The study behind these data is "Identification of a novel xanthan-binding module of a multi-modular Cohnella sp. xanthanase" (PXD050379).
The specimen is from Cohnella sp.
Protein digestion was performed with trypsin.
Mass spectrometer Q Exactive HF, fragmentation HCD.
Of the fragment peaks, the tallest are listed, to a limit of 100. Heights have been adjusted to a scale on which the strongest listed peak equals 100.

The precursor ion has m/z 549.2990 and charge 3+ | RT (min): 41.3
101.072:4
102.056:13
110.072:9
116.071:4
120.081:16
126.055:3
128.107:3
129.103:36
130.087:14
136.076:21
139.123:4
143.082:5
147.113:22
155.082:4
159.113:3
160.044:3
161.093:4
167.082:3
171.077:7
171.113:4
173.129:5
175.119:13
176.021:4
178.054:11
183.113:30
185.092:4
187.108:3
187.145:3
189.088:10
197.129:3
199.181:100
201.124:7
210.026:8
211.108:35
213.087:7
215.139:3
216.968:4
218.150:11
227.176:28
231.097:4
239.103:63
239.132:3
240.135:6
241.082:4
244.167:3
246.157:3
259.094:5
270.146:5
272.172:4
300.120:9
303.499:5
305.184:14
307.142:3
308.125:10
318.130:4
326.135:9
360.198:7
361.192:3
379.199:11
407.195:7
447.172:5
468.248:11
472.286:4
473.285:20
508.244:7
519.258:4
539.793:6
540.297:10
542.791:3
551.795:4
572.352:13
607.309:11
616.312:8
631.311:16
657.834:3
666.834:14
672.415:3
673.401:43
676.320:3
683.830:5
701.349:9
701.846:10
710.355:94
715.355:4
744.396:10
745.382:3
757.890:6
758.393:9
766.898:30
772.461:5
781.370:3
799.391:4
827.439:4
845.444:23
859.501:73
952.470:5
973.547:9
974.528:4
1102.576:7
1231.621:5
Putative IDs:
* ILSTQ(deam)EKTLYYSAK	0.99
Chemical formula: C75H120N16O25 | Mass error: +8.6 ppm | Intensity explained: 53% | Protein: Efflux RND transporter periplasmic adaptor subunit (KB449_16190, A0ABT6TI65) | Order not shown by the fragments: none
Peak labels: immonium E 102.056, y1-H2O 129.103, y1-NH3 130.087, immonium Y 136.076, y1 147.113, ST-CO internal 161.093, ST-H2O internal 171.077, TL-CO internal 187.145, ST internal 189.088, TL-H2O internal 197.129, a2 199.181, y2-NH3 201.124, TQ(deam)-H2O internal 213.087, TL internal 215.139, y2 218.150, b2 227.176, TQ(deam) internal 231.097, Q(deam)E-H2O internal 241.082, Q(deam)E internal 259.094, STQ(deam)-H2O internal 300.120, y3 305.184, STQ(deam) internal 318.130, STQ(deam)E internal 447.172, y4 468.248, y9-H2O^2 542.791, y9^2 551.795, y10-H2O^2 607.309, y10^2 616.312, y5 631.311, y11-H2O^2 657.834, y11^2 666.834, y12-H2O^2 701.349, y12-NH3^2 701.846, y12^2 710.355, y6 744.396, y13-H2O^2 757.890, y13-H2O^2 M+1 758.393, y13^2 766.898, y7-H2O 827.439, y7 845.444, y8 973.547, y9 1102.576, y10 1231.621